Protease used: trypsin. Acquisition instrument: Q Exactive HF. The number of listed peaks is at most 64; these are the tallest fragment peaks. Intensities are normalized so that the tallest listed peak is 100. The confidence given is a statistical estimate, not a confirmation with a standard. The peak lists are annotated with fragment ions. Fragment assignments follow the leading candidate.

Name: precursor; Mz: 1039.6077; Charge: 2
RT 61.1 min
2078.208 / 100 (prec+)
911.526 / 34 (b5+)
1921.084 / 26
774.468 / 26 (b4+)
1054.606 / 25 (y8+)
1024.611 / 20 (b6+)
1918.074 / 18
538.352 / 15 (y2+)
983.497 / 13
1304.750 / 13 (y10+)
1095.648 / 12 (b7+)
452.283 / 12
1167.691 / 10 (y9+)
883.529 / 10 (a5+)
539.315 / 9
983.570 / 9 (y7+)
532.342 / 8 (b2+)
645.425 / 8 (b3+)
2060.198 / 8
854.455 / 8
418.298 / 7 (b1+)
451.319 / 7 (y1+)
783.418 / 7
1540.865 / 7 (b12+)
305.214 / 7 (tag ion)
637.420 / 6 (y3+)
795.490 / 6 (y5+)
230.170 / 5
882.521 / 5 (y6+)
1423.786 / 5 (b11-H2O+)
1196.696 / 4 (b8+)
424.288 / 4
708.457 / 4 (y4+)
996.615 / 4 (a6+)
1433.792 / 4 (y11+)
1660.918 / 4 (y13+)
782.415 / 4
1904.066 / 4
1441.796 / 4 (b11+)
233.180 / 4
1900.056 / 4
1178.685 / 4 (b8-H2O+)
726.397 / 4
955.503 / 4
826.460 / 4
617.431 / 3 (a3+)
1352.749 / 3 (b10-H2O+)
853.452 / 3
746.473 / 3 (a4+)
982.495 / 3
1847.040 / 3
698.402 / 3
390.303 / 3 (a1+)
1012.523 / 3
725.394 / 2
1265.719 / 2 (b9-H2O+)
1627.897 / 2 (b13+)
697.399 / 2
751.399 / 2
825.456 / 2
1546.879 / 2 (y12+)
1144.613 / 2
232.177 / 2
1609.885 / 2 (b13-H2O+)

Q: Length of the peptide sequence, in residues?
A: Residues: 14.

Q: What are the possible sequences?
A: (tmtpro)-LNLEHIATSSAVSK(tmtpro) (prob. 99%)

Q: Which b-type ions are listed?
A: b1, b2, b3, b4, b5, b6, b7, b8, b11, b12 and b13.